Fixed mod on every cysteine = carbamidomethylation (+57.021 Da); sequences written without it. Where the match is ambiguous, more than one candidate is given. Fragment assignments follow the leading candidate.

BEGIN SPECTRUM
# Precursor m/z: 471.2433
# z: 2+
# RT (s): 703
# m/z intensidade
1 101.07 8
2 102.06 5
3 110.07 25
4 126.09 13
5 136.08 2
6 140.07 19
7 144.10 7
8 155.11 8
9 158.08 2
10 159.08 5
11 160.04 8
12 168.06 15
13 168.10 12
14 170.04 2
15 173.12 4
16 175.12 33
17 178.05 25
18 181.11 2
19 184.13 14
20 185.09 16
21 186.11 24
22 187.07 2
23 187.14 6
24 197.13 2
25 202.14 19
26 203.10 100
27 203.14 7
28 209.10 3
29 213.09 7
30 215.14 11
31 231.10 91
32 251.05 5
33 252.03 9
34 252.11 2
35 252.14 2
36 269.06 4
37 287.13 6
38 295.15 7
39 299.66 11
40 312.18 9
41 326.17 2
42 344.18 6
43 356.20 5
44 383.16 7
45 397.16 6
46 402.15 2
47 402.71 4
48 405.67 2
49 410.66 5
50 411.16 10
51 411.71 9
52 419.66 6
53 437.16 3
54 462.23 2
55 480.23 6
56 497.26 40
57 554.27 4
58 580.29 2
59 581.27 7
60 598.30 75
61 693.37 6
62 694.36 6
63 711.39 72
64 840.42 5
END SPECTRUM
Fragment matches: [(175.12, "y1 +R"), (312.18, "y2 +H"), (497.26, "y4 +GQ"), (598.30, "y5 +T"), (299.66, "y5++"), (711.39, "y6 +L"), (356.20, "y6++"), (840.42, "y7 +E"), (231.10, "b2 +TE"), (344.18, "b3 +L"), (295.15, "y2-NH3"), (480.23, "y4-NH3"), (580.29, "y5-H2O"), (581.27, "y5-NH3"), (693.37, "y6-H2O"), (694.36, "y6-NH3"), (411.71, "y7-H2O++"), (213.09, "b2-H2O"), (326.17, "b3-H2O"), (203.10, "a2"), (159.08, "internal-TG"), (187.14, "internal-LT-CO"), (197.13, "internal-LT-H2O"), (215.14, "internal-LT"), (287.13, "internal-TGQ"), (101.07, "imm Q"), (102.06, "imm E"), (110.07, "imm H")]
Peptide matches:
* TELTGQHR (0.99)
Chemical formula: C38H64N14O14
Precursor mass error: -0.6 ppm
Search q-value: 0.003
Measured neutral mass: 940.472 Da

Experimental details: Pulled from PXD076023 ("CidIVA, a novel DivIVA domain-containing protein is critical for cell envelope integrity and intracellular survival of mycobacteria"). Recorded for this sample: organism: Mycobacterium smegmatis; material: cell lysate immunoprecipitate; treatment: anti-FLAG pull-down; time: 12 h growth. Proteolytic enzyme: trypsin. For these measurements the instrument was orbitrap and fragmentation was done by HCD.